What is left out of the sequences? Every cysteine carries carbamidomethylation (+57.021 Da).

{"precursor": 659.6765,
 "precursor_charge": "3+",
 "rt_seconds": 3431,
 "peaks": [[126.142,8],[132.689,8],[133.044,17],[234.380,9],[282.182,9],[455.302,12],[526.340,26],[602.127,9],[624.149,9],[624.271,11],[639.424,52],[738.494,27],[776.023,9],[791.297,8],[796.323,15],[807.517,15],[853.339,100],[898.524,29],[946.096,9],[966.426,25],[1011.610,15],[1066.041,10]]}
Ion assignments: 133.044 C(cam) immonium | 455.302 b5+ | 526.340 b6+ | 624.271 y5+ | 639.424 b7+ | 738.494 b8+ | 796.323 y7+ | 853.339 y8+ | 898.524 b9+ | 966.426 y9+ | 1011.610 b10+
Hits:
#1 KGGVLAIVCLIGGDCDTTK (99%)
PTMs: only the fixed ones; Chemical formula: C83H145N23O28S2; Monoisotopic mass: 1976.0071 Da; Intensity explained: 76%; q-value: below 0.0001; From protein: Serine/threonine-protein kinase TOR (LOC113507625, A0A7E5X1F0); Residues: 67-85; Protein's organism: Trichoplusia ni; Observed mass: 1976.008 Da

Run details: The origin of the sample is Trichoplusia ni. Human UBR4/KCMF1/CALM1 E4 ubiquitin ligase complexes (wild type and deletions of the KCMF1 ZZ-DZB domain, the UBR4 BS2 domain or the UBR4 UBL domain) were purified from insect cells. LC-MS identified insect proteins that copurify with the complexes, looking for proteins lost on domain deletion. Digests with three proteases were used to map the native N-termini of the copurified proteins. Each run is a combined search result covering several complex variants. Conditions of this sample: strain: High Five cells; material: purified recombinant human UBR4/KCMF1/CALM1 complex with copurified insect proteins; extract: HisTrap affinity and size-exclusion purification. For digestion, trypsin was used. These are HCD spectra acquired on Orbitrap Exploris 480.